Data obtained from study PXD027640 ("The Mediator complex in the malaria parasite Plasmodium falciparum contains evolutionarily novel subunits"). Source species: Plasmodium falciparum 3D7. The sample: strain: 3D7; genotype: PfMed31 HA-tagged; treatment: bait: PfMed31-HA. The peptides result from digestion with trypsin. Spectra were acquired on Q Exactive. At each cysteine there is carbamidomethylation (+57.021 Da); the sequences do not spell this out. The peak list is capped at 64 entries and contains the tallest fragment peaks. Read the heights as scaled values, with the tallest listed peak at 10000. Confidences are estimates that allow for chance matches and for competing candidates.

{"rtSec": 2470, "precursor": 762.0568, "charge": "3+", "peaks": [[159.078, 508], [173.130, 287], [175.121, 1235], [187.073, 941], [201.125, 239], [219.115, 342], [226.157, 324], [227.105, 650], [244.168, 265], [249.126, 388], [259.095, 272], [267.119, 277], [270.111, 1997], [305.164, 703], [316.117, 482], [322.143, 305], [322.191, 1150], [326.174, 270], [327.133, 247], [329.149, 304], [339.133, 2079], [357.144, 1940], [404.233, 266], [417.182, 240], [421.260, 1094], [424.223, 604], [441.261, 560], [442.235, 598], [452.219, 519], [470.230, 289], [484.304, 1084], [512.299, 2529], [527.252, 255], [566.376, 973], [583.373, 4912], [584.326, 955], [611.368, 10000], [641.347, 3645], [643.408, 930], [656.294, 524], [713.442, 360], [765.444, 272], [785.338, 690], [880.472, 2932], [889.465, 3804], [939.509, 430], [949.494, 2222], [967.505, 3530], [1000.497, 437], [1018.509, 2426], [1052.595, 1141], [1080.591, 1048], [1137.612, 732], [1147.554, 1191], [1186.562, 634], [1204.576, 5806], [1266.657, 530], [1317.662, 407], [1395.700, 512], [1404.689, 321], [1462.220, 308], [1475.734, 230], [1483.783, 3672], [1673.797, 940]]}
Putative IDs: {"RIGNAVPGDSIGEEFTGYVFR": "good, 90%"}
Modified residues: none
Theoretical neutral mass: 2283.1284 Da
Error: +8.8 ppm
Matched intensity: 82%
Bonds covered: 15 of 20
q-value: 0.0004
Species: Plasmodium falciparum
Precursor neutral mass: 2283.149 Da
Marked peaks: 159.078: int(TG); 173.130: int(SI-CO); 175.121: y1+; 187.073: int(GE); 201.125: int(SI); 249.126: int(FT); 259.095: int(EE); 270.111: int(PGD); 305.164: y2-NH3+; 316.117: int(GEE); 322.143: int(TGY); 322.191: y2+; 357.144: int(PGDS); 404.233: y3-NH3+; 421.260: y3+; 441.261: b4+; 470.230: int(PGDSI); 484.304: a5+; 512.299: b5+; 527.252: int(PGDSIG); 583.373: a6+; 584.326: y4+; 611.368: b6+; 641.347: y5+; 765.444: b8+; 880.472: b9+; 889.465: y7+; 939.509: a10+; 949.494: b10-H2O+; 967.505: b10+; 1000.497: y8-H2O+; 1018.509: y8+; 1052.595: a11+; 1080.591: b11+; 1137.612: b12+; 1147.554: y9+; 1186.562: y10-H2O+; 1204.576: y10+; 1266.657: b13+; 1317.662: y11+; 1395.700: b14+; 1404.689: y12+; 1673.797: y15+